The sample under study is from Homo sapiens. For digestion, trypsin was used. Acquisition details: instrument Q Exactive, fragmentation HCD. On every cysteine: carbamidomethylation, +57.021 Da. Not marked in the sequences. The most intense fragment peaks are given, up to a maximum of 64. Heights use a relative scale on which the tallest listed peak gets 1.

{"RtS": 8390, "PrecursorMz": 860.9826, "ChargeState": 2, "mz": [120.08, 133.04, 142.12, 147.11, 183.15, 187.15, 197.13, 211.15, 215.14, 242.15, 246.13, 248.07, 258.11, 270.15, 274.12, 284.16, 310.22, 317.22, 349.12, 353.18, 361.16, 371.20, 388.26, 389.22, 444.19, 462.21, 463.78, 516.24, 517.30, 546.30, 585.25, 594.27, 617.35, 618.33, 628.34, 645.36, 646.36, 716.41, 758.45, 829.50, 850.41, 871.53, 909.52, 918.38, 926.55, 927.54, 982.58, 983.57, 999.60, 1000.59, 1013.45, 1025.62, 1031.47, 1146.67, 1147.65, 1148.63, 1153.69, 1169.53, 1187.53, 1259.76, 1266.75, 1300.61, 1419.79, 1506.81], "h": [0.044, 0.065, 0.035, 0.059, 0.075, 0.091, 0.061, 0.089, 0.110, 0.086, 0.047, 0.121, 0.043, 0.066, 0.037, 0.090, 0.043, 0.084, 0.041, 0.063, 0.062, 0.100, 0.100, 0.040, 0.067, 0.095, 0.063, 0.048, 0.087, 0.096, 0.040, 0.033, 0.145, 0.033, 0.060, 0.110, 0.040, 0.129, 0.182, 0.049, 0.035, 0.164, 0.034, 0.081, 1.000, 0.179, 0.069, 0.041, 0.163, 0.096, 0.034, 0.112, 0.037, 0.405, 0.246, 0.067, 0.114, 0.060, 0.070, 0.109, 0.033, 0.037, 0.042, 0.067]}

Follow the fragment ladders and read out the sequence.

The precursor ion at m/z 860.9826 carries charge 2+, so its neutral mass is 1719.951 Da.

Starting from water plus a proton (19.018), the y series reads from the C-terminus:
y1 147.11: +128.09 = K
y3 317.22: +170.11 = a gap consistent with A + V, or G + L/I
y4 388.26: +71.04 = A
y5 517.30: +129.04 = E
y6 645.36: +128.06 = Q
y7 758.45: +113.09 = L/I
y8 871.53: +113.08 = L/I
y9 999.60: +128.07 = Q
y10 1146.67: +147.07 = F
y11 1259.76: +113.09 = L/I
y12 1419.79: +160.03 = C(+57.02)
y13 1506.81: +87.02 = S
Going from the last y ion to the whole peptide (MH+): 214.15 = a gap consistent with L/I + T

b series, N-terminal residue first, counted from a proton (1.007):
b2 215.14: +214.13 = a gap consistent with L/I + T
b4 462.21: +247.07 = a gap consistent with C(+57.02) + S

The steps fix [214.13 Da]SCLFQLLQEA[170.11 Da]K, where a mass stands for residues that they leave open. L = Leu or Ile.

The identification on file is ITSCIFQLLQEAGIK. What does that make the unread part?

214.13: IT, 214.132 by calculation
170.11: GI, 170.106 by calculation
Peptide mass: 1719.923 Da (calculated).

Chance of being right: 0.99
Marked peaks:
ion	m/z
y10+	1146.67
y7+	758.45
y8+	871.53
y9+	999.60
y6+	645.36
b2+	215.14
y11+	1259.76
int LQE	371.20
y4+	388.26
b4+	462.21
a2+	187.15
b3-H2O+	284.16
y5+	517.30
int AGI	242.15
y3+	317.22
y9-NH3+	982.58
y13+	1506.81
b4-H2O+	444.19
imm C(cam)	133.04
int LQE-H2O	353.18
int SCI	361.16
b2-H2O+	197.13
y6-NH3+	628.34
y1+	147.11
imm F	120.08
y12+	1419.79
int TSC	349.12
int IFQ	389.22